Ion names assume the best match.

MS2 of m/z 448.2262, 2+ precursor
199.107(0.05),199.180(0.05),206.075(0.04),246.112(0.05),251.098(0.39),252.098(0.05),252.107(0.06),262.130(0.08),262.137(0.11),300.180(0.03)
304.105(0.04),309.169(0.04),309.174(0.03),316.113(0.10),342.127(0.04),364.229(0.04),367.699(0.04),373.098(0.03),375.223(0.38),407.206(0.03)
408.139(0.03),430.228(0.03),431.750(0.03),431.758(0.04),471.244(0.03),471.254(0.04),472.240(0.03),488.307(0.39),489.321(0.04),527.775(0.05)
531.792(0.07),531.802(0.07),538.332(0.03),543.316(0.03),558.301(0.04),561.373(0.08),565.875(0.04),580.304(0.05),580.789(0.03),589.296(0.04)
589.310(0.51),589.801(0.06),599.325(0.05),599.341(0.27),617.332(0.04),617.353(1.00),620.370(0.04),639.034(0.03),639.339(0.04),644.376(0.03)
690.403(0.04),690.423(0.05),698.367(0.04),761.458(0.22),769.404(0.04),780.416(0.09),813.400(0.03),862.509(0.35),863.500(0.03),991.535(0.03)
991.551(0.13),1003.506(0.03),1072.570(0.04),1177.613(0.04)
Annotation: 262.137 [y(2) +DK], 375.223 [y(3) +I], 488.307 [y(4) +I], 617.353 [y(5) +E], 309.174 [y(5)++], 780.416 [y(6) +Y], 408.139 [b(3) +DYE], 599.341 [y(5)-H2O], 251.098 [a(2)], 471.244 [int. EIID]
Top candidate: DYEIIDK
Match confidence: very likely
Not ruled out: none
PTMs: none | Molecular formula: C40H62N8O15 | Precursor error: +4.9 ppm | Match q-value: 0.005 | Protein match: Uncharacterized protein (NEF87_004662, A0ABY6HXX8) | Protein positions: 332-338 | Order taken from the database: D6-K7

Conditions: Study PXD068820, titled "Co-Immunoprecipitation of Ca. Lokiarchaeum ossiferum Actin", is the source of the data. Sample organism: Candidatus Lokiarchaeum ossiferum. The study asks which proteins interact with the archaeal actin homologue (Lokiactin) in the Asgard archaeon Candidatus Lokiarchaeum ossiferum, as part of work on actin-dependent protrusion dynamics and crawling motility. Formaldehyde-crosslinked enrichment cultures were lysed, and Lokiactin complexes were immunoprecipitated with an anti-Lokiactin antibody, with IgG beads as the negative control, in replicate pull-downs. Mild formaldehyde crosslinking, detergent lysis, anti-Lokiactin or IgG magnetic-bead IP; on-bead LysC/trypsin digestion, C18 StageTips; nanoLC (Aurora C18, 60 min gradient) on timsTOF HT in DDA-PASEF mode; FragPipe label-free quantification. The sample: material: formaldehyde-crosslinked cell lysate; treatment: anti-Lokiactin antibody pull-down; extract: immunoprecipitation, on-bead digest. Cleavage enzyme: trypsin. Acquisition instrument: timsTOF HT.